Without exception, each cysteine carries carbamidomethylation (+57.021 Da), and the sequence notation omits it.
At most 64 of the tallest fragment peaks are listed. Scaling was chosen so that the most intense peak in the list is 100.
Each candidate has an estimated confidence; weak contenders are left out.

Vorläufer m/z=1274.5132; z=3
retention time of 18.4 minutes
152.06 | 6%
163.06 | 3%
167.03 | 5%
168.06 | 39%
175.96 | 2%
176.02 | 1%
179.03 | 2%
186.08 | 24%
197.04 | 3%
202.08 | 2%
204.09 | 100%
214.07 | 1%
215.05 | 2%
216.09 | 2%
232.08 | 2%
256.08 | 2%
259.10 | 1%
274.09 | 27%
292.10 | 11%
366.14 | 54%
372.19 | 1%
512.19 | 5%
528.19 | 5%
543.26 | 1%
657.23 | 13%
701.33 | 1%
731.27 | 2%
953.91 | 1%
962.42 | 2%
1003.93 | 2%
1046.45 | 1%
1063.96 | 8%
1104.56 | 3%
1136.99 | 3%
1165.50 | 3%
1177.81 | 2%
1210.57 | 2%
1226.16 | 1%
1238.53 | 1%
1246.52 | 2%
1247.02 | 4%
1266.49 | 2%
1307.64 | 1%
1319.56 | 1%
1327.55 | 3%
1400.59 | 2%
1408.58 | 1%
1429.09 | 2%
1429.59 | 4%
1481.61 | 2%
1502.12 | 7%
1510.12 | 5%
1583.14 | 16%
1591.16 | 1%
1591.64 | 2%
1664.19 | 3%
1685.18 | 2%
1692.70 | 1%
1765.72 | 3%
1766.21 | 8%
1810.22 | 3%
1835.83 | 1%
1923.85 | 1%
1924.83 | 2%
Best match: NSGLYTCQAN[+1897.6821]NSASGHSR
How sure: good, 90%
Lower-ranked matches: n/a
Modifications: an N-glycan of composition HexNAc4Hex4Fuc1NeuAc1 on N10
Calculated mass: 3820.5110 Da
Explained intensity: 73%
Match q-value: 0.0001
Precursor neutral mass: 3820.518 Da
Peak identities: y5 543.26 | y7 701.33 | b2 202.08 | b3 259.10 | b4 372.19 | ox HexNAc-2H2O 168.06 | ox HexNAc-H2O 186.08 | ox HexNAc 204.09 | ox NeuAc-H2O 274.09 | ox NeuAc 292.10 | ox HexHexNAc 366.14 | ox HexHexNAcFuc 512.19 | ox Hex2HexNAc 528.19 | ox HexHexNAcNeuAc 657.23 | Y0(2+) 962.42 | Y1(2+) 1063.96 | Y1+Fuc(2+) 1136.99 | Y2(2+) 1165.50 | Y2+Fuc(2+) 1238.53 | Y3(2+) 1246.52 | Y4(2+) 1327.55 | Y5(2+) 1408.58 | Y3(2+) isotope 1247.02

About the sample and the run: Peptides were produced with trypsin as the protease. The spectra were recorded with HCD fragmentation.